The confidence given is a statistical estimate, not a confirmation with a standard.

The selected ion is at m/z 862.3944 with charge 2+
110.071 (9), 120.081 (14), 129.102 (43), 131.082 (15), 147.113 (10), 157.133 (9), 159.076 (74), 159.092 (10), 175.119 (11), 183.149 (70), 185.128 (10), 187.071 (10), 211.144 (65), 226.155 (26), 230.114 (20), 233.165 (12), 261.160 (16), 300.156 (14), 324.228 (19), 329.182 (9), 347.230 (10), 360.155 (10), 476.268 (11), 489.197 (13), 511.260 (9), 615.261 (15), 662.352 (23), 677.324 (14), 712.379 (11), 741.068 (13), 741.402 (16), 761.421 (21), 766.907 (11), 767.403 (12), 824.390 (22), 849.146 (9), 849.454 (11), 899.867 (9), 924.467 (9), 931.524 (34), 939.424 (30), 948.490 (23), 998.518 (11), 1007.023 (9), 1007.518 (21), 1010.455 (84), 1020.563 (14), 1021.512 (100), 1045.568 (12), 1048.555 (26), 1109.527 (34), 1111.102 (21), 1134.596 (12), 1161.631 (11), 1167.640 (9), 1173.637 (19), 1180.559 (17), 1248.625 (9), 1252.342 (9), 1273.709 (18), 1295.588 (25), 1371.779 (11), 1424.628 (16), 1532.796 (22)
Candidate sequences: {"DAIEDAVADFTANESR": "firm, 99%"}
Modified residues: none
Monoisotopic mass: 1722.7697 Da
Precursor mass error: +2.7 ppm
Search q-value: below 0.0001
Source protein: MotA/TolQ/ExbB proton channel (Amuc_0548, B2UP16)
Protein's organism: Akkermansia muciniphila
Measured neutral mass: 1722.774 Da
Stretches of unproven order: D1-A2, T11-S15
Fragment ions: 1010.455 [y9]; 159.076 [a2]; 1109.527 [y10]; 939.424 [y8]; 1295.588 [y12]; 824.390 [y7]; 1180.559 [y11]; 1424.628 [y13]; 615.261 [b6]; 300.156 [b3]; 120.081 [F immonium]; 677.324 [y6]; 175.119 [y1]; 187.071 [b2]
Likely co-fragmented peptide: TGAPILPLFRTNYGVPKPDKNKEHVPFDEIGIVWESIK [z=5] - 147.113 [y1]; 230.114 [b3]; 347.230 [y3]; 662.352 [y5]; 761.421 [y6]; 931.524 [y8]; 1532.796 [y13]

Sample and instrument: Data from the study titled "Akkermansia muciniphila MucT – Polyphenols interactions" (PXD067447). Source organism: Akkermansia muciniphila ATCC BAA-835. The sample: strain: MucT (ATCC BAA-835); material: cells; medium: basal medium; treatment: vehicle control; time: 12 h. Digestion enzyme: trypsin. The mass spectrometer used was Orbitrap Exploris 480, with HCD as the fragmentation method.